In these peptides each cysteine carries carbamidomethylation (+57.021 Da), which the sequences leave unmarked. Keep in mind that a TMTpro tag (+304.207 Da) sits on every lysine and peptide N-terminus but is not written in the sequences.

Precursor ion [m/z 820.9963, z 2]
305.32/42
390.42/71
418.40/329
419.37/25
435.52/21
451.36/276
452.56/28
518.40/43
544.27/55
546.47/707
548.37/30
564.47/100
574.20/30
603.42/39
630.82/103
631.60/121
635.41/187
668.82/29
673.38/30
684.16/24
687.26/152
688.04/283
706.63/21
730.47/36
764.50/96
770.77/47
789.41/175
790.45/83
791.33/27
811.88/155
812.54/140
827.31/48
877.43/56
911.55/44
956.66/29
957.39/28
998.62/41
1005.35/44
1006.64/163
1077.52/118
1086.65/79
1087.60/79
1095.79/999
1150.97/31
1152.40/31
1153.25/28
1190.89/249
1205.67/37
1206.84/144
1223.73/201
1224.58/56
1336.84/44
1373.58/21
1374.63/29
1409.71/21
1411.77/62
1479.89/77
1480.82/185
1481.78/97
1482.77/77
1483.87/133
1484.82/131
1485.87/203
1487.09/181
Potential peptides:
- LQPSFEALK | 0.99
Modifications: only the fixed ones
Chemical formula: C64[13C]14H127N13[15N]4O20
Calculated monoisotopic mass: 1639.9794 Da
Precursor error: -0.8 ppm
Matched intensity: 56%
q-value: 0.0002
Protein match: Microtubule-actin cross-linking factor 1, isoforms 6/7 (MACF1, O94854)
Precursor neutral mass: 1639.978 Da
Assignments:
451.36	y1
564.47	y2
635.41	y3
764.50	y4
911.55	y5
998.62	y6
1095.79	y7
548.37	y7++
1223.73	y8
418.40	b1
730.47	b4
877.43	b5
1006.64	b6
1077.52	b7
1190.89	b8
1205.67	y8-H2O
603.42	y8-H2O++
390.42	a1
518.40	a2
546.47	b2 or y2-H2O
811.88	precursor-H2O++
419.37	b1 isotope
1224.58	y8 isotope

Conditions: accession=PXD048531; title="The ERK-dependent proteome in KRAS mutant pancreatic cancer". The specimen is from Homo sapiens. Conditions of this sample: material: cultured cells; health: pancreatic ductal adenocarcinoma (KRAS mutant); extract: total peptides (global proteome); multiplexed conditions: SCH772984 1 uM vs vehicle (DMSO), 1 h and 24 h; fraction: 16. The protease used was trypsin. How were the spectra acquired? On Orbitrap Fusion Lumos, using CID. Fragment m/z values are accurate only to about 0.5.